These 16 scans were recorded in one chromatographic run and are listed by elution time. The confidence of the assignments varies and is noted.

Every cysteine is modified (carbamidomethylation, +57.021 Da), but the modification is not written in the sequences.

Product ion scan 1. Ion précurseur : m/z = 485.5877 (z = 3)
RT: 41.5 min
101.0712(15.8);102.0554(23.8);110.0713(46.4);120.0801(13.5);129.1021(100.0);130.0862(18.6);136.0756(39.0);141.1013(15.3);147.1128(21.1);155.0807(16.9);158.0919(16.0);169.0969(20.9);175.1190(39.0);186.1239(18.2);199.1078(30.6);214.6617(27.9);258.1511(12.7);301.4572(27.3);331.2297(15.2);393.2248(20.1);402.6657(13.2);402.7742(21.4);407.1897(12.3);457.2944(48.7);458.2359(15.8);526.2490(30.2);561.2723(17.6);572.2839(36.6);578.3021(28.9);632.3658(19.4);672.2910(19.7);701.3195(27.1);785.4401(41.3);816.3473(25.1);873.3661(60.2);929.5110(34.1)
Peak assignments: y1 +K at 147.11 | y5 at 632.37 | y8 +PAE at 929.51 | y10^2 +PE at 578.30 | b2 +TP at 199.11 | b5 +TPE at 526.25 | y1-H2O at 129.10 | y1-NH3 at 130.09 | y4-H2O^2 at 258.15 | imm E at 102.06
Plausible peptides:
1) TPTPEPAEVETRK - 0.90
Precursor error: -0.0 ppm
Observed mass: 1453.741 Da
Order not fixed by the main ion series: T1-P2, P4-E5, P6-E8, V9-R12

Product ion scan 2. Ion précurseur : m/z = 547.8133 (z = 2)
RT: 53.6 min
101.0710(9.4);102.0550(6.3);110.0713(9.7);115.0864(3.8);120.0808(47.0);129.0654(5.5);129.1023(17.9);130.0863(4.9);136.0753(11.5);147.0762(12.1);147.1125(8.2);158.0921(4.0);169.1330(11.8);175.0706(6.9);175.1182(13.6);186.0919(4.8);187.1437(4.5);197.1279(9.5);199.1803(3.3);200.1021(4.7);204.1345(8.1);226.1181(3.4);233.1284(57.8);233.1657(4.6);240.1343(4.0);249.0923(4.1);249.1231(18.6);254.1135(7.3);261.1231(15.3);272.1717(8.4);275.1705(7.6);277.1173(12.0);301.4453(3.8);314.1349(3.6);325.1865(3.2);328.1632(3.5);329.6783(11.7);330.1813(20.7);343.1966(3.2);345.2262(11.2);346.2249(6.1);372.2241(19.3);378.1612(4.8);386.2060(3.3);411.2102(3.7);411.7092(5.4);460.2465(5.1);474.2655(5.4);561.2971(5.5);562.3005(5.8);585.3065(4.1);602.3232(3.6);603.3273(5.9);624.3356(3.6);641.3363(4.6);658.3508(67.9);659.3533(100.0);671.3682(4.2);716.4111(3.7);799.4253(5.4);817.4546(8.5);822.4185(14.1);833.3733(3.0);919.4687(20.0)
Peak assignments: y1 +K at 147.11 | y2 +G at 204.13 | y3 +A at 275.17 | y4 +P at 372.22 | y7 +AEV at 671.37 | y8 +Q at 799.43 | b2 +VP at 197.13 | b6 at 624.34 | y1-H2O at 129.10 | y1-NH3 at 130.09 | a2 at 169.13 | imm Q at 101.07 | imm E at 102.06
Plausible peptides:
1) VPVQAEVPAGK - 0.90
Precursor error: -1.0 ppm
Observed mass: 1093.612 Da
Order not fixed by the main ion series: V1-P2, A5-E6

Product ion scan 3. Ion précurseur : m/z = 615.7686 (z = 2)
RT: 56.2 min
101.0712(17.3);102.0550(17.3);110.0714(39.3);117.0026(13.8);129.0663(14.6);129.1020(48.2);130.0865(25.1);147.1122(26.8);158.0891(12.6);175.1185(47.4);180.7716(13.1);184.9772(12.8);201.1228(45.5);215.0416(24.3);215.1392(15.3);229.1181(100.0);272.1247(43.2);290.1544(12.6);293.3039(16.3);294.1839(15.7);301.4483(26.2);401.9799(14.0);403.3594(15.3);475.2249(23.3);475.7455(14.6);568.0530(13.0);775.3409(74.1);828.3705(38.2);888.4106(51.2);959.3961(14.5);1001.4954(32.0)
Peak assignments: y1 +K at 147.11 | y2 +F at 294.18 | y8 at 828.37 | y9 +M at 959.40 | b3 +VGD at 272.12 | y1-NH3 at 130.09 | a2 at 129.10
Plausible peptides:
1) VGDMGSSSTDFK - 0.90
Precursor error: -0.6 ppm
Observed mass: 1229.523 Da
Order not fixed by the main ion series: V1-D3, G5-D10

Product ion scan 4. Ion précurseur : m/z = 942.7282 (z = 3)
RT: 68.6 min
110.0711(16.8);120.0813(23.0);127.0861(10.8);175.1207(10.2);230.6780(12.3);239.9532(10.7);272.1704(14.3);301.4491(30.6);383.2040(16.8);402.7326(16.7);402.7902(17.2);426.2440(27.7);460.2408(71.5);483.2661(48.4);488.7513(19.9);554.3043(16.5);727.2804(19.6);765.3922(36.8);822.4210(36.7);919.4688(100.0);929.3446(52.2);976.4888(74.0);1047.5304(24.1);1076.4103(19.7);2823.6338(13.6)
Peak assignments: y1 +R at 175.12 | y2 +P at 272.17 | y4 +PG at 426.24 | y5 +G at 483.27 | y6 +A at 554.30 | y8 +PN at 765.39 | y8^2 at 383.20 | y9 +G at 822.42 | y10 +P at 919.47 | y10^2 at 460.24 | y11 +G at 976.49 | y11^2 at 488.75 | y12 +A at 1047.53 | b6 at 727.28 | b8 +SD at 929.34 | b9 +F at 1076.41 | imm H at 110.07 | imm F at 120.08
Plausible peptides:
1) HCDSLNSDFGSESGGGGDAGPGPNAGPGPR - 0.90
Precursor error: -2.4 ppm
Observed mass: 2825.163 Da
Order not fixed by the main ion series: H1-N6, S7-D8, G10-D18, P23-N24, P27-G28

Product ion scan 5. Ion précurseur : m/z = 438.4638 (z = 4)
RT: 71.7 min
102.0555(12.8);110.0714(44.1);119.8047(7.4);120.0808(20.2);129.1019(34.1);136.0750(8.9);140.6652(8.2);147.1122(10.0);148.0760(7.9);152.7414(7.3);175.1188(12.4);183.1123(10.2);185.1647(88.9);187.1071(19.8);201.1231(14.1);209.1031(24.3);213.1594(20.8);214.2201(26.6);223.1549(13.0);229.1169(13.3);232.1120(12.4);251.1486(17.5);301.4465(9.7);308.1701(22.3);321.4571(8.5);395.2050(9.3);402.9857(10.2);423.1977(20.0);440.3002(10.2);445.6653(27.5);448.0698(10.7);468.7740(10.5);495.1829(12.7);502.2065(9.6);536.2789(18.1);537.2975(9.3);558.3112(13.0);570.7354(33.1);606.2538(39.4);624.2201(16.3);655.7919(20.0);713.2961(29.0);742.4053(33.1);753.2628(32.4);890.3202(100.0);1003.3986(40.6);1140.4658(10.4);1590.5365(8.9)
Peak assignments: y1 +R at 175.12 | y3 +CC at 495.18 | y4 +E at 624.22 | y5 +E at 753.26 | y6 +H at 890.32 | y6^2 at 445.67 | y7 +I at 1003.40 | y7^2 at 502.21 | y8 +H at 1140.47 | y8^2 at 570.74 | y9^2 +A at 606.25 | y10^2 +V at 655.79 | y11^2 +D at 713.30 | b2 +LV at 213.16 | a2 at 185.16 | LD-CO internal at 201.12 | AH internal at 209.10 | HI-CO internal at 223.15 | LD internal at 229.12 | HI internal at 251.15 | VAH internal at 308.17 | DVAH internal at 423.20 | imm E at 102.06 | imm H at 110.07
Plausible peptides:
1) LVLDVAHIHEECCR - 0.99
Precursor error: -1.7 ppm
Observed mass: 1749.826 Da
Order not fixed by the main ion series: L1-V2

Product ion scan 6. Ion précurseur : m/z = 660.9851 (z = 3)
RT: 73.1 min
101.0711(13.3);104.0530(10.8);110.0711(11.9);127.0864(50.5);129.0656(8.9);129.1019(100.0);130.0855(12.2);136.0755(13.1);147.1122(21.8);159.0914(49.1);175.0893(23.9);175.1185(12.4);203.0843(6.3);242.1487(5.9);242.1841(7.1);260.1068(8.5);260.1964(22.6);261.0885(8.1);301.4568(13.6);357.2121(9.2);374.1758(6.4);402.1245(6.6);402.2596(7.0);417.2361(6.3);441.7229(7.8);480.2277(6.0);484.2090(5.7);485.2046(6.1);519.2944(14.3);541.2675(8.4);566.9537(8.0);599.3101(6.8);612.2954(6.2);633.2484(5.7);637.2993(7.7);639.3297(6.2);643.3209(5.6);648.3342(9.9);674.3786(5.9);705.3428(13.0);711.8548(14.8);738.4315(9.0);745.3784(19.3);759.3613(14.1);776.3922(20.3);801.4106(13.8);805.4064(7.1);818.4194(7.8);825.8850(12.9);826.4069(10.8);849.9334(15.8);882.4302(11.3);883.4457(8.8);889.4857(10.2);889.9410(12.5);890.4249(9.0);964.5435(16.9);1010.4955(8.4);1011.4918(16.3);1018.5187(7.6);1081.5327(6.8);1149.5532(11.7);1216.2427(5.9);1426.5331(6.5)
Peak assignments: y1 +K at 147.11 | y2 +L at 260.20 | y4 +MQ at 519.29 | y5 +E at 648.33 | y6 +Q at 776.39 | y7 +I at 889.49 | y8 +E at 1018.52 | y9 +M at 1149.55 | y10^2 +K at 639.33 | y13^2 +DEE at 825.89 | y14^2 +K at 889.94 | b2 +AM at 203.08 | y1-H2O at 129.10 | y1-NH3 at 130.09 | y2-H2O at 242.18 | y6-NH3 at 759.36 | a2 at 175.09 | MEI internal at 374.18 | imm Q at 101.07 | imm M at 104.05
Plausible peptides:
1) AMKDEEKMEIQEMQLK - 0.50
2) AMKDEEKMELQEMQLK - 0.50
Observed mass: 1979.933 Da

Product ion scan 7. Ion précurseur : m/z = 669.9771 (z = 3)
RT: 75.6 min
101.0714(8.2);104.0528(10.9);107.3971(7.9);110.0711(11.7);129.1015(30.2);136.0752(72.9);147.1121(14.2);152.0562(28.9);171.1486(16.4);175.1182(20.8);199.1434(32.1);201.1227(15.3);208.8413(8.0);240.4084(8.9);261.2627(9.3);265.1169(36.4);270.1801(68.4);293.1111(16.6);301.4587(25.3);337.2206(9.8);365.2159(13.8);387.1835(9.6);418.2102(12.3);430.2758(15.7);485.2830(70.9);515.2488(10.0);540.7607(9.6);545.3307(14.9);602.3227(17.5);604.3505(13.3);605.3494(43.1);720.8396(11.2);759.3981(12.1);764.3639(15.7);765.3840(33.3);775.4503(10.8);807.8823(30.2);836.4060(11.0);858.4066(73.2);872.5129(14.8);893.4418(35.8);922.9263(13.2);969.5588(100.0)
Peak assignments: y1 +R at 175.12 | y5 at 545.33 | y14^2 at 764.36 | y15^2 +S at 807.88 | y16^2 +T at 858.41 | y17^2 +E at 922.93 | b2 +YE at 293.11 | a2 at 265.12 | imm Y at 136.08
Plausible peptides:
1) YETSSTSASDRYDSLLGR - 0.90
Precursor error: -4.3 ppm
Observed mass: 2006.909 Da
Order not fixed by the main ion series: S5-D13, S14-G17

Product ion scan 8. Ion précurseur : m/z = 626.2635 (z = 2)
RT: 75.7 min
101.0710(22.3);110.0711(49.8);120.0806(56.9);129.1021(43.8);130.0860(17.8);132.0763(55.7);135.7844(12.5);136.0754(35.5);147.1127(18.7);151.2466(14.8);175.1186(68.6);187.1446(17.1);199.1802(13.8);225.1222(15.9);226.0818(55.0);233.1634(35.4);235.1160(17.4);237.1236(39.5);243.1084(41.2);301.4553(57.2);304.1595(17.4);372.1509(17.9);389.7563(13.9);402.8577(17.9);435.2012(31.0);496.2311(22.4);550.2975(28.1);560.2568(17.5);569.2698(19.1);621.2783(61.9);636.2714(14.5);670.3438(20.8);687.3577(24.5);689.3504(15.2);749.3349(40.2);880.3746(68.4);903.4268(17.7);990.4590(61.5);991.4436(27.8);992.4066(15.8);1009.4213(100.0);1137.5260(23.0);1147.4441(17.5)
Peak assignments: y1 +R at 175.12 | y2 +E at 304.16 | y3 +M at 435.20 | y4 +W at 621.28 | y5 +Q at 749.33 | y6 +M at 880.37 | y7 +E at 1009.42 | b2 +NQ at 243.11 | b3 +E at 372.15 | b2-NH3 at 226.08 | imm Q at 101.07
Plausible peptides:
1) NQEMQWMER - 0.99
Precursor error: -3.8 ppm
Observed mass: 1250.512 Da
Order not fixed by the main ion series: N1-Q2

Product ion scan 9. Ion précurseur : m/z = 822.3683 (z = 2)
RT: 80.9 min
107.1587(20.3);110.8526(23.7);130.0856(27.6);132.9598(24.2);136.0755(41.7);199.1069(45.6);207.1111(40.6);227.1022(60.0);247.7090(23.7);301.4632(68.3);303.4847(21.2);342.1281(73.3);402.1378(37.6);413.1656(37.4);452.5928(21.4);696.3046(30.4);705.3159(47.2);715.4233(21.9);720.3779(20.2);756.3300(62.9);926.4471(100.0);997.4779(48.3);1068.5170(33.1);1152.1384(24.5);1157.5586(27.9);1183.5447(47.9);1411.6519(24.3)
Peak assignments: y6 at 756.33 | y8 +GI at 926.45 | y9 +A at 997.48 | y10 +A at 1068.52 | y11 +D at 1183.54 | y13^2 +PE at 705.32 | y1-NH3 at 130.09 | y13-H2O^2 at 696.30 | a2 at 207.11 | PE-CO internal at 199.11 | PE internal at 227.10 | PED internal at 342.13 | APED internal at 413.17 | imm Y at 136.08
Plausible peptides:
1) YAPEDAAGINSTCFK - 0.90
Precursor error: -4.7 ppm
Observed mass: 1642.722 Da
Order not fixed by the main ion series: Y1-A2, P3-E4, G8-I9, N10-K15

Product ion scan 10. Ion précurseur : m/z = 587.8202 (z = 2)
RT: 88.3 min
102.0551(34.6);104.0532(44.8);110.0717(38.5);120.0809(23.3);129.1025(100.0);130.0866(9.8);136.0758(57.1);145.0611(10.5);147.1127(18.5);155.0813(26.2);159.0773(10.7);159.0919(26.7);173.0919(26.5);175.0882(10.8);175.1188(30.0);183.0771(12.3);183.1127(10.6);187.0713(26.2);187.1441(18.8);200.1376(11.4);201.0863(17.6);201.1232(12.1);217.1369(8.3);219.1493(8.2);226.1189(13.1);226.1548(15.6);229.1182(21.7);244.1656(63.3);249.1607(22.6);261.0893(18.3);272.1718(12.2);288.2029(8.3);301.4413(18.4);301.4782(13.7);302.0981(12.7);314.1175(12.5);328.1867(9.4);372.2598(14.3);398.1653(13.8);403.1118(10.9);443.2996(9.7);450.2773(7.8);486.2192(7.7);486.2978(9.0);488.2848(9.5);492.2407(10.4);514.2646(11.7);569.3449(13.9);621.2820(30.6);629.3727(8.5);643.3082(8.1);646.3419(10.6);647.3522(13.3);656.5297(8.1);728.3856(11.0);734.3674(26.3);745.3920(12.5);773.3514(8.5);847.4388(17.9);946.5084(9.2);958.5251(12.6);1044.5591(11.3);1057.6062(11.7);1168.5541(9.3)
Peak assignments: y1 +R at 175.12 | y4 +TES at 492.24 | y5 +E at 621.28 | y6 +L at 734.37 | b2 +LD at 229.12 | b3 +V at 328.19 | a2 at 201.12 | imm E at 102.06
Plausible peptides:
1) LDVLLETESR - 0.90
Precursor error: +1.5 ppm
Observed mass: 1173.626 Da
Order not fixed by the main ion series: L1-D2, T7-S9

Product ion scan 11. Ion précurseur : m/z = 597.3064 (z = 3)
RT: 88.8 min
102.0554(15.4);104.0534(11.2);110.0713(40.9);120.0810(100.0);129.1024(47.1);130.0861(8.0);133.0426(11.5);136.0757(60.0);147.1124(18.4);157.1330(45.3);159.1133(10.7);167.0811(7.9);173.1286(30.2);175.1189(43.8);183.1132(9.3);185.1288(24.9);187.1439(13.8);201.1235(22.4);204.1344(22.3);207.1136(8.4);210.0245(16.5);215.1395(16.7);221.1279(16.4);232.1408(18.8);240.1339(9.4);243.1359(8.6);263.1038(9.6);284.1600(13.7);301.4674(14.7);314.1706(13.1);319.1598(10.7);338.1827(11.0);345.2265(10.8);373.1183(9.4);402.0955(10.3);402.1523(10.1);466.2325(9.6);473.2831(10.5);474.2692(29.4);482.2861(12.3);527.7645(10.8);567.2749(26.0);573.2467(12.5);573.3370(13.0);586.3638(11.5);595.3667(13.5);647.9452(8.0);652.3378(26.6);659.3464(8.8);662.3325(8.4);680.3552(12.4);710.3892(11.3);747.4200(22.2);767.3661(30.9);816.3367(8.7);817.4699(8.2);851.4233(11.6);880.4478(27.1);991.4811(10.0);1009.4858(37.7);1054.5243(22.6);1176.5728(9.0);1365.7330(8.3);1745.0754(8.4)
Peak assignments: y1 +R at 175.12 | y2 +G at 232.14 | y4 +LH at 482.29 | y5 +L at 595.37 | y6 +D at 710.39 | y9 +TNE at 1054.52 | y9^2 at 527.76 | b2 +VT at 201.12 | b2-H2O at 183.11 | b3-H2O at 284.16 | a2 at 173.13 | imm E at 102.06 | imm H at 110.07 | imm F at 120.08
Plausible peptides:
1) VTTVTSFTNEDLLHGR - 0.90
Precursor error: -1.8 ppm
Observed mass: 1788.897 Da
Order not fixed by the main ion series: V1-T2, T3-F7, T8-E10, L13-H14
Further peaks fit a co-eluting peptide: ALELDSNLYR/2 at m/z 597.31, with b2 at 185.13 | b3 at 314.17 | y2 at 338.18 | y5 at 652.34 | y6 at 767.37 | y7 at 880.45

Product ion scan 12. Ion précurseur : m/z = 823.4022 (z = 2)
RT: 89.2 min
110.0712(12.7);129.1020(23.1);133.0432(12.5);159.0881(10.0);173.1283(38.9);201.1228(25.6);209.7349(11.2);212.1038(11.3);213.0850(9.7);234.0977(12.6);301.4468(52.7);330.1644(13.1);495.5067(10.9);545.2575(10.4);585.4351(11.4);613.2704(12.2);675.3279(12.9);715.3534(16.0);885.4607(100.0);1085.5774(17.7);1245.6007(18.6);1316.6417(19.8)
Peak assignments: y6 at 675.33 | y8 +PI at 885.46 | y10 +SL at 1085.58 | y11 +C at 1245.60 | y12 +A at 1316.64 | b2 +TV at 201.12 | b3 +E at 330.16 | a2 at 173.13 | imm C(cam) at 133.04
Plausible peptides:
1) TVEACSLPIVSGPCR - 0.90
Precursor error: -4.0 ppm
Observed mass: 1644.790 Da
Order not fixed by the main ion series: T1-V2, S6-L7, P8-I9, V10-R15

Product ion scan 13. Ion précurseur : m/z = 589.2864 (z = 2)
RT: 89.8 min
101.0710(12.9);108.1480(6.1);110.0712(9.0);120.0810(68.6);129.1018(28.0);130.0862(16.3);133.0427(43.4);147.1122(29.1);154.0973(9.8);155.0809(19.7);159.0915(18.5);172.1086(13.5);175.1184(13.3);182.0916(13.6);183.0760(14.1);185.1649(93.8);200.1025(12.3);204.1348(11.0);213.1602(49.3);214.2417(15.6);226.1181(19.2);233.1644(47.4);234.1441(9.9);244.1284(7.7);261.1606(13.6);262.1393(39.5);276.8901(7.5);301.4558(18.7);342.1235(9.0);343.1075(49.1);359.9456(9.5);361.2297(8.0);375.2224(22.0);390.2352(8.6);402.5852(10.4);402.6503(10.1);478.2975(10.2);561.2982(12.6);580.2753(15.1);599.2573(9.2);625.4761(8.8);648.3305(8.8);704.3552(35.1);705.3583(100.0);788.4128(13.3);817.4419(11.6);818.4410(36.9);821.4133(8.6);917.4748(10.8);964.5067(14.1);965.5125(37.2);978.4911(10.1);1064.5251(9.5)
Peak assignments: y1 +K at 147.11 | y2 +D at 262.14 | y3 +L at 375.22 | y4 +W at 561.30 | y5 +S at 648.33 | y6 +G at 705.36 | y7 +L at 818.44 | b2 +QA at 200.10 | y1-H2O at 129.10 | y1-NH3 at 130.09 | y2-H2O at 244.13 | b2-H2O at 182.09 | b2-NH3 at 183.08 | b3-H2O at 342.12 | b3-NH3 at 343.11 | b6-H2O at 599.26 | a1 at 101.07 | a2 at 172.11 | precursor-H2O^2 at 580.28 | imm C(cam) at 133.04 | imm W at 159.09
Plausible peptides:
1) QACLGSWLDK - 0.99
Precursor error: -1.3 ppm
Observed mass: 1176.558 Da
Order not fixed by the main ion series: Q1-A2

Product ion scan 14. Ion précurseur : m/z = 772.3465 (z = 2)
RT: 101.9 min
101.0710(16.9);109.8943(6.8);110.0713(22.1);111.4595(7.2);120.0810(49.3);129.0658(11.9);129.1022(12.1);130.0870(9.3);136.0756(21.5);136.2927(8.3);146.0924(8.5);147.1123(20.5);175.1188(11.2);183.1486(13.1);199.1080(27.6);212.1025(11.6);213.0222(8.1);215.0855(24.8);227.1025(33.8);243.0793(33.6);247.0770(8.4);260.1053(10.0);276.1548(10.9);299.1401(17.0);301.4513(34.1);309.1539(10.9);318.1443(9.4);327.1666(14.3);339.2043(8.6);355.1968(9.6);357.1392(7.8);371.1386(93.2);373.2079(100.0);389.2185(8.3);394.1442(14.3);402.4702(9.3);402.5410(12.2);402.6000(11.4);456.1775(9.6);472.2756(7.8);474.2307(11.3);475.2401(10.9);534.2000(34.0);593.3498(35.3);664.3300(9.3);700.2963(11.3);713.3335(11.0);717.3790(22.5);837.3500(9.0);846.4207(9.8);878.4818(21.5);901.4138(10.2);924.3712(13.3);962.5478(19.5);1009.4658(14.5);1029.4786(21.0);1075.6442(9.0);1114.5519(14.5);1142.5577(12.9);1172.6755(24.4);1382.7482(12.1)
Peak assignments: y1 +R at 175.12 | y5 at 700.30 | y6 +H at 837.35 | y7 +S at 924.37 | b2 +MD at 247.08 | b3 +F at 394.14 | imm H at 110.07 | imm F at 120.08 | imm Y at 136.08
Plausible peptides:
1) MDFILSHAMYCR - 0.90
Precursor error: +0.2 ppm
Observed mass: 1542.678 Da
Order not fixed by the main ion series: M1-D2, A8-C11

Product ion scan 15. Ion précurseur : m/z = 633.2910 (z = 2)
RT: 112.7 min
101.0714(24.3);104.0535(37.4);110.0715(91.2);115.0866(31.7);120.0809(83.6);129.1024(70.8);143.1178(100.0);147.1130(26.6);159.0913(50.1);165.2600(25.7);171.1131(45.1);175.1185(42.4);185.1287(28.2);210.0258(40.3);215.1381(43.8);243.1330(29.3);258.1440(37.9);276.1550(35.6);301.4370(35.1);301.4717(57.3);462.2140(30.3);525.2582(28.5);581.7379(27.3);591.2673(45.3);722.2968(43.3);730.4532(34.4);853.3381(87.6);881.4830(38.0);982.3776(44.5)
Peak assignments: y1 +K at 147.11 | y2 +E at 276.16 | y4 +AD at 462.21 | y5 +E at 591.27 | y6 +M at 722.30 | y7 +M at 853.34 | y8 +E at 982.38 | b2 +GL at 171.11 | y1-H2O at 129.10 | y2-H2O at 258.14 | a2 at 143.12 | LE-CO internal at 215.14 | LE internal at 243.13 | imm M at 104.05
Plausible peptides:
1) GLLEMMEADEK - 0.99
Precursor error: -0.4 ppm
Observed mass: 1264.567 Da
Order not fixed by the main ion series: G1-L2, A8-D9

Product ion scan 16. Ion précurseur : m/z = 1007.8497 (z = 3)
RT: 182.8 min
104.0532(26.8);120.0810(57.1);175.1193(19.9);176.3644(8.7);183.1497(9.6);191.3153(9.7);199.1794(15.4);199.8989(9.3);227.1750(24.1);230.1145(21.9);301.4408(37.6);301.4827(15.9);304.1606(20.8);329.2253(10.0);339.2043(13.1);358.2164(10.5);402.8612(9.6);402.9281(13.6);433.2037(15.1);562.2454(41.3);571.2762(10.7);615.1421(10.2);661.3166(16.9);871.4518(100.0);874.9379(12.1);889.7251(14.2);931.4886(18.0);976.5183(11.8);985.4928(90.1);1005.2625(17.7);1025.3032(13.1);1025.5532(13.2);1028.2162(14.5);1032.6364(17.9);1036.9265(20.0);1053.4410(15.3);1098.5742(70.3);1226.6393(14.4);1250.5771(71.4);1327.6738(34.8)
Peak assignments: y1 +R at 175.12 | y2 +E at 304.16 | y3 +E at 433.20 | y4 +E at 562.25 | y5 +V at 661.32 | y7 +PL at 871.45 | y8 +N at 985.49 | y9 +L at 1098.57 | y10 +Q at 1226.64 | y11 +T at 1327.67 | b2 +LL at 227.18 | b3 +M at 358.22 | a2 at 199.18 | TQ internal at 230.11 | imm M at 104.05 | imm F at 120.08
Plausible peptides:
1) LLMSDGLNTLSSFMLATQLNPLVEEER - 0.90
Precursor error: +2.5 ppm
Observed mass: 3020.527 Da
Order not fixed by the main ion series: S4-A16, P21-L22

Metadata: The sample derives from Sus scrofa domesticus. Enzymatic digestion was performed using trypsin. Which instrument and fragmentation? Q Exactive HF and HCD.